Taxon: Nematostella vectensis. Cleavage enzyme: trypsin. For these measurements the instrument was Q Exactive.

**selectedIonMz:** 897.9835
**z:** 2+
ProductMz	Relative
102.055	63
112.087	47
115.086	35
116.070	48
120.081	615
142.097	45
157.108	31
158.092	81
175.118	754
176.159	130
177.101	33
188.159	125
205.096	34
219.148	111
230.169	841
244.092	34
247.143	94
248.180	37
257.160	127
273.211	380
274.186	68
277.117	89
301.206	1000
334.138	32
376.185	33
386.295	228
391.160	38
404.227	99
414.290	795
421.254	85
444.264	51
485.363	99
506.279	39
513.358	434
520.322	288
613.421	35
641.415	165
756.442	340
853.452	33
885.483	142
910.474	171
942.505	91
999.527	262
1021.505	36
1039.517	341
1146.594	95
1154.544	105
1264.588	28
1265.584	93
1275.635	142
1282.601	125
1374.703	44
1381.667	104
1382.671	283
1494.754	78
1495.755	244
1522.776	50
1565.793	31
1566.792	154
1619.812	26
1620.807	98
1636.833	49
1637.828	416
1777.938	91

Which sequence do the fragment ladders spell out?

The precursor is at m/z 897.9835, its charge is 2+, and its neutral mass is 1793.952 Da.

y ladder, read from the C-terminal end, beginning with water plus a proton (19.018):
y1 175.118: +156.100 = R
y2 274.186: +99.068 = V
y3 421.254: +147.068 = F
y4 520.322: +99.068 = V
y? 853.452: +333.130 = a gap that fits F + W, or M(+15.99) + W (order open)
y? 910.474: +57.022 = G
y? 1039.517: +129.043 = E
y? 1154.544: +115.027 = D
y? 1282.601: +128.057 = Q
y? 1381.667: +99.066 = V
y? 1494.754: +113.087 = L/I
What remains between the final y ion and the whole peptide (MH+)? 300.21 = A with the terminal +229.16

b ladder as read from the N-terminus, with a proton (1.007) as the base:
b1 301.206: +300.199 = A with the terminal +229.16
b2 414.290: +113.084 = L/I
b3 513.358: +99.068 = V
b4 641.415: +128.057 = Q
b5 756.442: +115.027 = D
b6 885.483: +129.041 = E
b7 942.505: +57.022 = G
b8 999.527: +57.022 = G
b9 1146.594: +147.067 = F
b10 1275.635: +129.041 = E
b11 1374.703: +99.068 = V
Last b ion to whole peptide (MH+, less water): 402.25 = a gap, left open

The peptide in the match is [TMT6plex]-ALVQDEGGFEVFVR, at 1793.951 Da by calculation. Note that the steps do not separate L from I.

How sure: 0.99
Fragment assignments:
102.055 → E immonium
112.087 → R-NH3 immonium
120.081 → F immonium
157.108 → y1-H2O
158.092 → y1-NH3
175.118 → y1
177.101 → GF-CO internal
205.096 → GF internal
219.148 → VF-CO internal
230.169 → cleaved tag
244.092 → QD internal
247.143 → VF internal
257.160 → y2-NH3
273.211 → a1
274.186 → y2
277.117 → FE internal
301.206 → b1
334.138 → GFE internal
376.185 → FEV internal
386.295 → a2
391.160 → EGGF internal
404.227 → y3-NH3
414.290 → b2
421.254 → y3
485.363 → a3
513.358 → b3
520.322 → y4
613.421 → a4
641.415 → b4
756.442 → b5
853.452 → y7
885.483 → b6
910.474 → y8
942.505 → b7
999.527 → b8
1021.505 → y9-H2O
1039.517 → y9
1146.594 → b9
1154.544 → y10
1264.588 → y11-H2O
1265.584 → y11-NH3
1275.635 → b10
1282.601 → y11
1374.703 → b11
1381.667 → y12
1494.754 → y13